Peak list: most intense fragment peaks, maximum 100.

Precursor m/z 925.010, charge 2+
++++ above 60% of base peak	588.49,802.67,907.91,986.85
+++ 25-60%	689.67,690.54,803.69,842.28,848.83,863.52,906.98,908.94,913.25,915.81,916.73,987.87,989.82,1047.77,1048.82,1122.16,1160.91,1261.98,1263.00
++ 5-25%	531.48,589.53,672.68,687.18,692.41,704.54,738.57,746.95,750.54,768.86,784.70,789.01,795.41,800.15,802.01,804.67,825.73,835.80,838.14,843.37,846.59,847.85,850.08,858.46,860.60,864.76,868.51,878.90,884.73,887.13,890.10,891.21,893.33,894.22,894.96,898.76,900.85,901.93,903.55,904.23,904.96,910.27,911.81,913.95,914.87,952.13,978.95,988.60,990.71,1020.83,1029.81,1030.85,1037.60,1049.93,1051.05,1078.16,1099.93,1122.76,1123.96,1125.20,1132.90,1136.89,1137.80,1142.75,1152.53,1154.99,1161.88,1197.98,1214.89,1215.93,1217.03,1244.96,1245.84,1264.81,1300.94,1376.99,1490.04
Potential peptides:
#1 TQYLEDIAILTGGTVVR | 0.99
Modifications: none
Elemental formula: C82H137N21O27
Explained intensity: 37%
Bond coverage: 8 of 16
Neutral mass: 1848.005 Da
Residues the ladder does not order: T1-E5, G13-R17
Assigned peaks: 531.48 y5, 588.49 y6, 689.67 y7, 802.67 y8, 915.81 y9, 986.85 y10, 1099.93 y11, 1214.89 y12, 750.54 b6, 863.52 b7, 1047.77 b9, 1160.91 b10, 1261.98 b11, 784.70 y8-H2O, 898.76 y9-NH3, 846.59 b7-NH3, 1300.94 b12-H2O, 672.68 y13^2 or y7-NH3, 589.53 y6 iso1, 690.54 y7 iso1, 803.69 y8 iso1, 987.87 y10 iso1, 1048.82 b9 iso1, 1161.88 b10 iso1

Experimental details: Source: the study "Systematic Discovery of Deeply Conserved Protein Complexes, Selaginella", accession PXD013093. Material from Selaginella moellendorffii was analysed. Recorded for this sample: run type: fraction series; material: green tissue; extract: native protein extract, size exclusion chromatography; fraction: SEC fraction 12. Protease for the digest: trypsin. Spectrometer: Orbitrap Fusion Lumos. Fragments were measured at unit resolution, so match them within 0.5 m/z.